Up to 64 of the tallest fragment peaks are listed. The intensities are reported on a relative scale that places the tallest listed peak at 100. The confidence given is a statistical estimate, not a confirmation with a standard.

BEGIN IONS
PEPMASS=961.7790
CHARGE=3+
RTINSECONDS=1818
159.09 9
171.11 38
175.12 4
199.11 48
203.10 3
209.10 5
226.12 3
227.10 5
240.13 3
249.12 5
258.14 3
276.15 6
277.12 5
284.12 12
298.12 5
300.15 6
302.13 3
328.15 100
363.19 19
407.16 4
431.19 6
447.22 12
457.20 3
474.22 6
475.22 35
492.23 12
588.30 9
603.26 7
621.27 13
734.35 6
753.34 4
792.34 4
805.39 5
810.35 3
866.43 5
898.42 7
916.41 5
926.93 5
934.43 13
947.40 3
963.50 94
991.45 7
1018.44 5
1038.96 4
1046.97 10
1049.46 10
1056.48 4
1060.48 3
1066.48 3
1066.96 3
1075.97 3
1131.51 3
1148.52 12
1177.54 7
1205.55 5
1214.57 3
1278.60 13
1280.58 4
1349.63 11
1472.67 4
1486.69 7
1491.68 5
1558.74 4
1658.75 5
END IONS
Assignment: [+26.0157]-TAEFLWQEGHTAHATKDEAIEESEK (fairly high)
Modified residues: an acetaldehyde adduct on the N-terminus; Precursor error: -7.2 ppm; Cleavages seen: 19 of 24; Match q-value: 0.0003; Protein's organism: Flavobacterium johnsoniae; Observed mass: 2882.315 Da; Order not fixed by the main ion series: T1-A2, W6-Q7, H10-A12, E24-K25
Marked peaks:
y2	276.15
y3	363.19
y4	492.23
y5	621.27
y6	734.35
y7	805.39
y8	934.43
y9	1049.46
y10	1177.54
y11	1278.60
y12	1349.63
y13	1486.69
y16++	898.42
y17++	926.93
y18++	991.45
y20++	1148.52
b2	199.11
b3	328.15
b4	475.22
b5	588.30
y2-H2O	258.14
y4-H2O	474.22
y5-H2O	603.26
y5-H2O++	302.13
y8-H2O	916.41
y19-NH3++	1046.97
b4-H2O	457.20
a2	171.11
a3	300.15
a4	447.22
internal AH	209.10
internal EF-CO	249.12
internal EF	277.12
immonium W	159.09

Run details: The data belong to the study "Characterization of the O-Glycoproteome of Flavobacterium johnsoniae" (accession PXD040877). The sample was taken from Flavobacterium johnsoniae UW101. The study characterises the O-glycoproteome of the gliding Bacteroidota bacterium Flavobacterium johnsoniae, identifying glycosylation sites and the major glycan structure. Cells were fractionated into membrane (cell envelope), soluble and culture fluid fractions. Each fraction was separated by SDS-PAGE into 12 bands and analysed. Experimental condition: strain: UW101; material: soluble fraction; extract: SDS-PAGE gel bands, trypsin digest. Enzyme: trypsin. Instrument | Orbitrap Fusion Lumos.